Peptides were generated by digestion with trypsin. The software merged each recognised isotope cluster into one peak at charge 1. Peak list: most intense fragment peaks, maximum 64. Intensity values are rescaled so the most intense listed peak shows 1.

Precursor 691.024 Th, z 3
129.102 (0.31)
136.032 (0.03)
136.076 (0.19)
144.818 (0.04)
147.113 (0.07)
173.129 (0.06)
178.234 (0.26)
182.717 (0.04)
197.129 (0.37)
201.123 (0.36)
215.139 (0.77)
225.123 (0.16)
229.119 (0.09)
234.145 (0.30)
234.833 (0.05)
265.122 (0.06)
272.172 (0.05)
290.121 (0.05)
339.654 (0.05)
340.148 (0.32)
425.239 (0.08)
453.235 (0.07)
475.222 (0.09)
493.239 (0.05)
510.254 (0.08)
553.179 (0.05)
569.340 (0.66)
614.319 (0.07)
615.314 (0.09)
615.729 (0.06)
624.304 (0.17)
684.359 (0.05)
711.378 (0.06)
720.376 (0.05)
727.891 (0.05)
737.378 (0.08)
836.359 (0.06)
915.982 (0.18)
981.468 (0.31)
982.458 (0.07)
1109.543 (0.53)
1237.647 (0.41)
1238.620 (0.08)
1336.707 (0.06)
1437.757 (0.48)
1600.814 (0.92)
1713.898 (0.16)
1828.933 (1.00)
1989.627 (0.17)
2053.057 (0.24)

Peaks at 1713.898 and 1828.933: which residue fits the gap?
gap=115.035; residue=aspartate (D); residue mass=115.027

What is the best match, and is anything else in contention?
1. EIDLYTVKKEDLNFESK, probability 0.99

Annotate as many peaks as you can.
147.113 (y1) | 234.145 (y2) | 510.254 (y4) | 624.304 (y5) | 737.378 (y6) | 981.468 (y8) | 1109.543 (y9) | 1237.647 (y10) | 1336.707 (y11) | 1437.757 (y12) | 1600.814 (y13) | 1713.898 (y14) | 1828.933 (y15) | 129.102 (y1-H2O) | 225.123 (b2-H2O) | 340.148 (b3-H2O) | 453.235 (b4-H2O) | 215.139 (a2) | 173.129 (int(TV-CO)) | 201.123 (int(TV)) | 229.119 (int(ID)) | 136.076 (imm Y)

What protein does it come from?
type I protein arginine methyltransferase (SFRICE_006722, A0A2H1V2N3, Spodoptera frugiperda), residues 249 to 265; number of other genes with the same peptide: 3.